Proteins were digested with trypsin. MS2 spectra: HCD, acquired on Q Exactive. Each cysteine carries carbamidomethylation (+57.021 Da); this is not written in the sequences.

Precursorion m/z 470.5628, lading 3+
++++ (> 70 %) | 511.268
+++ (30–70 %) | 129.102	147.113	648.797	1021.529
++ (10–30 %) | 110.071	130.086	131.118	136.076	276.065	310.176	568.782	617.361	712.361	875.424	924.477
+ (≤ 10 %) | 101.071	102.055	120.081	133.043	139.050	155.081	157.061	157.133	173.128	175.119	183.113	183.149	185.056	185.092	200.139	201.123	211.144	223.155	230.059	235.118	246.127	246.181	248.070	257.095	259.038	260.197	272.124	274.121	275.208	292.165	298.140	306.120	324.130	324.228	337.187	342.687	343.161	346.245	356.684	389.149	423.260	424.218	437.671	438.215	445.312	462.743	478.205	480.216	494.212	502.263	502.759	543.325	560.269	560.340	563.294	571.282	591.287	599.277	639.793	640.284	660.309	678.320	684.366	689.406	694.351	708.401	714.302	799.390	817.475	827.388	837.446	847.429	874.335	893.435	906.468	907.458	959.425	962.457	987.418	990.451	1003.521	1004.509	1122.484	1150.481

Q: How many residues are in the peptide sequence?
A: Its length is 11 residues.

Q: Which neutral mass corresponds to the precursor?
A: 1408.667 Da; that is (m/z − 1.00728) times 3.

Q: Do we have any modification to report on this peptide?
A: Modifications to report: none.

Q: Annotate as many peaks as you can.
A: {"y1": 147.113, "y2": 310.176, "y3": 423.260, "y5": 708.401, "y6": 837.446, "y7": 924.477, "y7++": 462.743, "y8": 1021.529, "y8++": 511.268, "y9++": 568.782, "y10++": 648.797, "b2": 274.121, "b3": 389.149, "b8": 987.418, "b8++": 494.212, "y1-H2O": 129.102, "y1-NH3": 130.086, "y2-H2O": 292.165, "y7-H2O": 906.468, "y7-NH3": 907.458, "y8-H2O": 1003.521, "y8-NH3": 1004.509, "y8-H2O++": 502.263, "y8-NH3++": 502.759, "y9-NH3++": 560.269, "y10-H2O++": 639.793, "y10-NH3++": 640.284, "a2": 246.127, "a8": 959.425, "internal-PS": 185.092, "internal-CD-CO": 248.070, "internal-CD": 276.065, "internal-PSERE": 599.277, "internal-PSEREL": 712.361, "imm(E)": 102.055, "imm(C(cam))": 133.043, "imm(Y)": 136.076}

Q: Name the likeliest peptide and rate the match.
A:
1. LCDPSERELYK (almost certain)

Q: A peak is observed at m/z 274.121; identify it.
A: m/z 274.121 is labelled b2, which refers to the first 2 residues (LC), charge 1+.

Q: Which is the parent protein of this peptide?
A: Mitochondrial amidoxime reducing component 2 (MTARC2, Q969Z3), residues 298 to 308.